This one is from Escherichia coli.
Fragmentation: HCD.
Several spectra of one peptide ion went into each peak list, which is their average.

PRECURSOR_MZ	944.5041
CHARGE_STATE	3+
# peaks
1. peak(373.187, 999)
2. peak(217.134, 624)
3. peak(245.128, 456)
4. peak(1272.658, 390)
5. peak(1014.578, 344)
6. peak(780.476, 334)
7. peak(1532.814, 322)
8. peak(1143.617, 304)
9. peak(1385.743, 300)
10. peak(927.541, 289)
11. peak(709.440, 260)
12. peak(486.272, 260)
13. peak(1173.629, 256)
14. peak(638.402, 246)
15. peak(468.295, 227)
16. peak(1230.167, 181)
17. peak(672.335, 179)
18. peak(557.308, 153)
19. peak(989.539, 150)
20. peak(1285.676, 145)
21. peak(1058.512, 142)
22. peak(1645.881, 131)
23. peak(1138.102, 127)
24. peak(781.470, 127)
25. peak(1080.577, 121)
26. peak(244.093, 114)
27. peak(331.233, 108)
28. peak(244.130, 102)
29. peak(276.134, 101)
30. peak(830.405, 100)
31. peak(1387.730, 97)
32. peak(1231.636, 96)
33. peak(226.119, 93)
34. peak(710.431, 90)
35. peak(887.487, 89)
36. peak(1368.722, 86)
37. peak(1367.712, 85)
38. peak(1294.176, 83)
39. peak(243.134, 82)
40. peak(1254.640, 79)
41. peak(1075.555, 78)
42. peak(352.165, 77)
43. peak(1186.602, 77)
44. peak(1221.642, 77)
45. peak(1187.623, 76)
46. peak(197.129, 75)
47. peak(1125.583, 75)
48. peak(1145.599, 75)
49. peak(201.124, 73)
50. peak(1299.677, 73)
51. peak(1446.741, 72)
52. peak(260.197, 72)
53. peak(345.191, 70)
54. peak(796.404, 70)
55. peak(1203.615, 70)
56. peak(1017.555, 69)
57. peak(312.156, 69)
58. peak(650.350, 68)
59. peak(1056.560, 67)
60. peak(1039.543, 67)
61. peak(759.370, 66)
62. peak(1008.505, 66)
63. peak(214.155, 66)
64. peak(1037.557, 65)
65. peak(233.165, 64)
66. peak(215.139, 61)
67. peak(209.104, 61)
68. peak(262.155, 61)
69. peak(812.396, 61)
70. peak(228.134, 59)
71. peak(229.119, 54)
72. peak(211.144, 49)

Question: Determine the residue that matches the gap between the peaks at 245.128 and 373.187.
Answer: The gap comes to 128.059. The residue that fits is glutamine (Q), residue mass 128.059.

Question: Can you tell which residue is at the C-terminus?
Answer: It is lysine (K).

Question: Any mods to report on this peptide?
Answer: No, nothing to report.

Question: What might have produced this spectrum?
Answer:
1. PFQLADSALDKLFLEESFAAGLHALK 0.99

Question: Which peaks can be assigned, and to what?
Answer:
373.187  b3
217.134  a2
245.128  b2
1272.658  y12
1014.578  y10
780.476  y8
1532.814  y14
1143.617  y11
1385.743  y13
927.541  y9
709.440  y7
486.272  b4
1173.629  y22^2+
638.402  y6
468.295  y4
1230.167  y23^2+
672.335  b6
557.308  b5
1285.676  y24-17^2+
1058.512  b10
1645.881  y15
1138.102  y21^2+
781.470  y8 iso1
1080.577  y20^2+
331.233  y3
244.130  internal-DK
276.134  internal-FQ
830.405  b8
710.431  y7 iso1
887.487  y16^2+
1368.722  y13-17
1367.712  y25^2+
1294.176  y24^2+
243.134  internal-LE
1254.640  y12-18
1186.602  b11
1221.642  y23-17^2+
1187.623  b11 iso1
1125.583  y11-18
201.124  internal-LD-28
1299.677  b12
1446.741  b13
260.197  y2
345.191  a3
650.350  b12^2+
759.370  b7
215.139  internal-LE-28
209.104  internal-HA
812.396  b8-18
229.119  internal-LD

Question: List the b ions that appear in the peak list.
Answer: b2, b3, b4, b5, b6, b7, b8, b10, b11, b12 and b13.

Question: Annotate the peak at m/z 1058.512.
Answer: m/z 1058.512 is b10: the first 10 residues (PFQLADSALD), charge 1+.

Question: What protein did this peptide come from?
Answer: Phosphoserine aminotransferase (serC, P23721), residues 301 to 326.

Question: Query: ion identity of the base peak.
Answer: The ion observed at m/z 373.187 is b3. It represents the first 3 residues (PFQ), charge 1+.